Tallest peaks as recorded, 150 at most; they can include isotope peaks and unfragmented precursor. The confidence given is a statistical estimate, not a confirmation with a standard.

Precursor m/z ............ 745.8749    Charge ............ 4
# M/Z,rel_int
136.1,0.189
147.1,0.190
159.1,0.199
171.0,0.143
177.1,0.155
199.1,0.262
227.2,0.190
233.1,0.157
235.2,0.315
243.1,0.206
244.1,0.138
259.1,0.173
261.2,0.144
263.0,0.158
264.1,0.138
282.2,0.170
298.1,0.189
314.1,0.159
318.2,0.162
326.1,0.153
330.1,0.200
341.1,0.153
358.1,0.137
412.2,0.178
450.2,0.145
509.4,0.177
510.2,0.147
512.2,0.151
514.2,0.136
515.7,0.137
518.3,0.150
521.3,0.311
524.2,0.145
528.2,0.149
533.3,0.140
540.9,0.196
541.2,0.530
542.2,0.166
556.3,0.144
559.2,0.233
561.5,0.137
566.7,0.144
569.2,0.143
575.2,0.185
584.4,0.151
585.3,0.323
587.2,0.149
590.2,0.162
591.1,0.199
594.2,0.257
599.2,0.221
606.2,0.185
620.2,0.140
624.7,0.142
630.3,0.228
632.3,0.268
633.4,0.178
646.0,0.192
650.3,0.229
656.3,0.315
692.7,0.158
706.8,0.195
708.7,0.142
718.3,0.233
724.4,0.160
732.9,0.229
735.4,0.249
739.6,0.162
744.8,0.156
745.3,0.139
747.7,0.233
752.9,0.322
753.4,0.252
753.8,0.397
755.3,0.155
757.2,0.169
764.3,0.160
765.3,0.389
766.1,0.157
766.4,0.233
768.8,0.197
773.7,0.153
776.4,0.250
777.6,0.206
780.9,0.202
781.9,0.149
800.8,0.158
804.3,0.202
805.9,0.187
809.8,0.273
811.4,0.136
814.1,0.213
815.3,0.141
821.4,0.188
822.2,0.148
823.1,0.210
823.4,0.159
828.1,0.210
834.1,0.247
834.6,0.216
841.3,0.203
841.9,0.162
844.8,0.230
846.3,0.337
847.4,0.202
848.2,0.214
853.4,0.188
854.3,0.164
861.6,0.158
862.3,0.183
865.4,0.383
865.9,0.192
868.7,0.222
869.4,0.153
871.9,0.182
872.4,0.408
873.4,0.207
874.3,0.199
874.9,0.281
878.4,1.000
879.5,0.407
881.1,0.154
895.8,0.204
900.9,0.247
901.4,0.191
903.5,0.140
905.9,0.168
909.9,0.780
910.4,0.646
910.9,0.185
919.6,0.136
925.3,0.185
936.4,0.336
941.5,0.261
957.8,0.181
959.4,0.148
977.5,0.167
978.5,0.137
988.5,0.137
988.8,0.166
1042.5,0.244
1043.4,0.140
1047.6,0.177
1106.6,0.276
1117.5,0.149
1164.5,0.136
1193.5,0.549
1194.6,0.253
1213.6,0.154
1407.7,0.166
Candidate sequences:
1. (pyro)-QSVNELSFNVHTHPTLSEVLDEAFKR	99%
Molecular formula: C132H202N36O43 | Precursor error: -0.7 ppm | Matched intensity: 22% | Bond coverage: 17 of 25 | Protein match: Dihydrolipoyl dehydrogenase (Tery_3171, Q10ZM5) | Protein positions: 447-472 | Species: Trichodesmium erythraeum | Precursor neutral mass: 2979.470 Da | Residues the ladder does not order: Q1-S2, L6-H11, T15-L16, F24-K25
Marked peaks:
* 171.0 = a2
* 199.1 = b2
* 298.1 = b3
* 412.2 = b4
* 450.2 = y3
* 521.3 = y4
* 524.2 = b5-NH3
* 541.2 = b5
* 542.2 = b5 13C
* 632.3 = y5-H2O
* 650.3 = y5
* 752.9 = y13++
* 765.3 = y6
* 821.4 = y14++
* 872.4 = y15++
* 878.4 = y7
* 879.5 = y7 13C
* 936.4 = b25+++
* 977.5 = y8
* 1106.6 = y9
* 1193.5 = y10
* 1194.6 = y10 13C
* 1407.7 = y12

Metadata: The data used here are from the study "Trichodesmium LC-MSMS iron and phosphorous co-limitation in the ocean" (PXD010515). Source organism: Trichodesmium erythraeum IMS101. Sample details: strain: IMS101. Digestion was done with trypsin. The experiment used Orbitrap Fusion as its mass spectrometer. Fragment masses are of low resolution, good to about 0.5 m/z.